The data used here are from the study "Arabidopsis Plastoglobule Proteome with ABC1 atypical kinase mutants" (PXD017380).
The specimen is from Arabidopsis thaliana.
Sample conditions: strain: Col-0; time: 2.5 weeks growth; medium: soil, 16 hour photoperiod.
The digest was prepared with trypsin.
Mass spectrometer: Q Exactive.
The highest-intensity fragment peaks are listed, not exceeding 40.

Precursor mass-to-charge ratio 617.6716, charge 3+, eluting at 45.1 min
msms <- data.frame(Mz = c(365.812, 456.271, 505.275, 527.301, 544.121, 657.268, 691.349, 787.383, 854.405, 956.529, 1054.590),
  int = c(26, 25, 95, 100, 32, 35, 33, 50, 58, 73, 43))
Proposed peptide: SLTVLEGLALYADPNFK [0.60]
Observed mass: 1849.993 Da
What each peak is: 505.275 y4+, 691.349 y6+, 854.405 y7+